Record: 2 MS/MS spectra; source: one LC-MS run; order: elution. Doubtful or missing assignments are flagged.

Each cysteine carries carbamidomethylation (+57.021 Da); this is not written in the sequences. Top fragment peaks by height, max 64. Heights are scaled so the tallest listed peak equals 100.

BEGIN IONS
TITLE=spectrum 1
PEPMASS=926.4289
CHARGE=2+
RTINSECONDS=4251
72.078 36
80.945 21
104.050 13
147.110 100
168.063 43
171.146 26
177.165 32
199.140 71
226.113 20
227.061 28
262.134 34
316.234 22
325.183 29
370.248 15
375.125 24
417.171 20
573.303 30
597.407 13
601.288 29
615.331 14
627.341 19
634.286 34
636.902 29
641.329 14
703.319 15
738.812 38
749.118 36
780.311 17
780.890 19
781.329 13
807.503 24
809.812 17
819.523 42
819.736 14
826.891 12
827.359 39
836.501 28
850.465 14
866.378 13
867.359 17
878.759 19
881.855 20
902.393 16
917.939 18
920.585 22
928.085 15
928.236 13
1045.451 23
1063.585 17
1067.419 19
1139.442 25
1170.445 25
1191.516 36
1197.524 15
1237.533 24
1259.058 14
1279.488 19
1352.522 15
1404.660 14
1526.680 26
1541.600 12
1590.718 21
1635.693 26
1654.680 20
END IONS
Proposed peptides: unknown

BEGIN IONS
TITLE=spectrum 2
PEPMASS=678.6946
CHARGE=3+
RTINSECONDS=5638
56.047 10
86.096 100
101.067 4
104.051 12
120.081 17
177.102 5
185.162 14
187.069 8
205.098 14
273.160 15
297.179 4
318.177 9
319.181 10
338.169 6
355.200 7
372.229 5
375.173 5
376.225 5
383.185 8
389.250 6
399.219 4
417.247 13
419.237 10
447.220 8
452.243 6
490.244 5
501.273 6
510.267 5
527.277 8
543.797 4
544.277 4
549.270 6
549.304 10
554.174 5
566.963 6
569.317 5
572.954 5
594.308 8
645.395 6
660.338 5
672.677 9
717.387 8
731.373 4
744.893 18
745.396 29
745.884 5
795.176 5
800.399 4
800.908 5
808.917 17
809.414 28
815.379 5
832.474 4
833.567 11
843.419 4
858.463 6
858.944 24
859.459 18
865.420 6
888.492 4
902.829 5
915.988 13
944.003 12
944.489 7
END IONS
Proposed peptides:
  FGIVEGLMTTVHSITATQ(+0.98)K (confidence 0.35)
  none of these (confidence 0.65)
Annotated peaks:
| m/z | ion |
|---|---|
| 543.80 | y_10++ |
| 594.31 | y_11++ |
| 744.89 | y_14++ |
| 809.41 | y_15++ |
| 858.94 | y_16++ |
| 944.00 | y_18++ |
| 205.10 | b_2 |
| 318.18 | b_3 |
| 417.25 | b_4 |
| 944.49 | b_18++ |
| 800.40 | y_15-H2O++ |
| 800.91 | y_15-NH3++ |
| 177.10 | a_2 |
| 672.68 | precursor-H2O+++ |
| 86.10 | immonium L/I |
| 104.05 | immonium M |
| 120.08 | immonium F |
| 745.40 | y_14++ isotope |

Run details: Organism: Morus alba. Sample conditions: material: suspension culture cells; extract: total protein, phenol extraction, tryptic digest; time: 72 h. The enzyme used for digestion was trypsin. MS2 spectra: CID, acquired on 6550 iFunnel Q-TOF LC/MS.